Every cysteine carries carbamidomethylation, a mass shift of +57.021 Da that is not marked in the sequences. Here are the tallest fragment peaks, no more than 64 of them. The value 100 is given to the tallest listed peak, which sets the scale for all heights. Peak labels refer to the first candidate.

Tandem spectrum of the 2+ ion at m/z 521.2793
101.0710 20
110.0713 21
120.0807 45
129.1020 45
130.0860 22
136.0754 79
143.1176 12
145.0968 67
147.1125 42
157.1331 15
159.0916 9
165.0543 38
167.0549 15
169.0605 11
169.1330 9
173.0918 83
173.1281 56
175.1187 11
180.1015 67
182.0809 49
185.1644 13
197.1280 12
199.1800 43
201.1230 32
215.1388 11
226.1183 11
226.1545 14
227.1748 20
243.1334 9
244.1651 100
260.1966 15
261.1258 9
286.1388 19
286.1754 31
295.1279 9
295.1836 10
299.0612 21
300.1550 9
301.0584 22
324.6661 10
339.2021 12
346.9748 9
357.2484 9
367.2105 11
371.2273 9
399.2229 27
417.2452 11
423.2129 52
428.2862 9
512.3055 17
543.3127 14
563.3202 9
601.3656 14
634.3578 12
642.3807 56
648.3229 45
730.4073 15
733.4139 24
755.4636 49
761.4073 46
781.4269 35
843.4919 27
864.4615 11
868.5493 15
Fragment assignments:
* 147.11 = y1 +K
* 260.20 = y2 +I
* 563.32 = y5 +MTA
* 634.36 = y6 +A
* 781.43 = y7 +F
* 261.13 = b2 +IM(ox)
* 129.10 = y1-H2O
* 130.09 = y1-NH3
* 864.46 = y8-CH4SO
* 197.13 = b2-CH4SO
* 120.08 = F immonium
Likeliest peptide: IM(ox)FAMTAIK, very likely, 90%
Mods: oxidation on M2; Chemical formula: C47H80N10O12S2; Calculated monoisotopic mass: 1040.5399 Da
Looks chimeric with: TAIIVDALPK, 2+, precursor 520.82. Ions: b2 173.09, y2 244.17, b3 286.18, y3 357.25, y4 428.29, y5 543.31, y6 642.38, y7 755.46, y8 868.55

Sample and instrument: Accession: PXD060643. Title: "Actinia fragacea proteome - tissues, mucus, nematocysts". Organism(s): Actinia fragacea. The enzyme used for digestion was trypsin. What were the spectra measured on? Q Exactive HF.